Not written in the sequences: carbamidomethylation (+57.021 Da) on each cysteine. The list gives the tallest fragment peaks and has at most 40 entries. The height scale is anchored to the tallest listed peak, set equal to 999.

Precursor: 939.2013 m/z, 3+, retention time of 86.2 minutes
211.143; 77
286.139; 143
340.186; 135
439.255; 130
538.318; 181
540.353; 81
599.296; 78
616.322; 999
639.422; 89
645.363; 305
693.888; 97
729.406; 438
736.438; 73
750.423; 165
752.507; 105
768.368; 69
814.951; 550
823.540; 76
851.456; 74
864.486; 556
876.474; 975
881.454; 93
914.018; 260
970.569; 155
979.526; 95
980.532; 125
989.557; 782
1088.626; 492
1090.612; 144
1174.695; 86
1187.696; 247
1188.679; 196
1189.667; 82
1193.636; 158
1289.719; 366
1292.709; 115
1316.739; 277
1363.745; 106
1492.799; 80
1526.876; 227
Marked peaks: 211.143 is internal PI; 340.186 is internal PIE; 439.255 is internal PIEV; 538.318 is b10^2; 540.353 is b5; 599.296 is y5-17; 616.322 is y5; 639.422 is b6; 645.363 is b12^2; 693.888 is b13^2; 729.406 is y6; 750.423 is b14^2; 752.507 is b7; 814.951 is b15^2; 823.540 is b8; 864.486 is b16^2; 876.474 is y7; 914.018 is b17^2; 970.569 is b18^2; 989.557 is y8; 1088.626 is y9; 1174.695 is b11; 1187.696 is y10; 1289.719 is b12; 1316.739 is y11; 1526.876 is y13
Top hit: KAQLVVIAHDVDPIEVVLFLPALCR
P(correct): 99%
Runners-up: none found
Mods: only the fixed ones
Calculated monoisotopic mass: 2814.5830 Da
Error: -0.3 ppm
Intensity explained: 84%
Cleavages seen: 15 of 24
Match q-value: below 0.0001
Taxon: Nasonia vitripennis
Neutral mass: 2814.582 Da
Order not shown by the fragments: K1-V5, H9-D10, P21-R25

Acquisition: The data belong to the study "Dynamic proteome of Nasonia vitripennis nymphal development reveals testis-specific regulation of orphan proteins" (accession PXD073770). Material from Nasonia vitripennis was analysed. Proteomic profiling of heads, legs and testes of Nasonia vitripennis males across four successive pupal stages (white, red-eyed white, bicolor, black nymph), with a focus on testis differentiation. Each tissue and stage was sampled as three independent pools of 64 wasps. Digest: trypsin. Instrument | Q Exactive HF.